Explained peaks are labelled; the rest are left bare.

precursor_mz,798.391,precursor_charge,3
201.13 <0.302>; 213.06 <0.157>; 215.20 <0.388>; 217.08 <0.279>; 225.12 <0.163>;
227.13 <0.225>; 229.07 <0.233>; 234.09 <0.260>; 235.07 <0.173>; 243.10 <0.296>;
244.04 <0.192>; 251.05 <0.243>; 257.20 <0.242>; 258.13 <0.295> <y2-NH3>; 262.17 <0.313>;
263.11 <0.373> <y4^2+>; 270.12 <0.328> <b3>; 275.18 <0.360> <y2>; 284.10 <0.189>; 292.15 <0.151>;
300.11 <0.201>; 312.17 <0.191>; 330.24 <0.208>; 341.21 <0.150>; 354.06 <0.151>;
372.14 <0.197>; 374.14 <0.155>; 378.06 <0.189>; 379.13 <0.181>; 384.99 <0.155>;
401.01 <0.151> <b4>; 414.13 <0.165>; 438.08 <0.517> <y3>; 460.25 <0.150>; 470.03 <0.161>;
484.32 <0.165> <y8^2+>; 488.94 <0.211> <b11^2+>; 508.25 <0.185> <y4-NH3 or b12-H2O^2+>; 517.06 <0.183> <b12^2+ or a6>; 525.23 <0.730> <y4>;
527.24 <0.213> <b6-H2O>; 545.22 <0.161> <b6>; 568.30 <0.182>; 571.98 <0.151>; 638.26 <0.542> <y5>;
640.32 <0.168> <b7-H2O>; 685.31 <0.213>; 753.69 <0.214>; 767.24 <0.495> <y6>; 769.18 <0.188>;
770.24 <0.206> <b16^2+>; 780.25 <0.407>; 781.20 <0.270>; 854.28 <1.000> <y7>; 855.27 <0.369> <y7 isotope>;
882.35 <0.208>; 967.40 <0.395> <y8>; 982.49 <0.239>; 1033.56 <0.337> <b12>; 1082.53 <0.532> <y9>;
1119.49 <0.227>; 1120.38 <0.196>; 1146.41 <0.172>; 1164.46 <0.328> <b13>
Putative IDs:
* LGVMGSLGGFGGMFDLSELSYQK, 0.99
Bond coverage: 14 of 22; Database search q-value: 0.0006; From protein: Phosphoribosylformylglycinamidine cyclo-ligase (purM, P12043); Location: 32-54; Species: Bacillus subtilis

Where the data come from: Derived from Bacillus subtilis subsp. subtilis NCIB 3610 = ATCC 6051 = DSM 10. The digesting enzyme was trypsin. Fragmentation: HCD. Fragment m/z values are accurate only to about 0.5.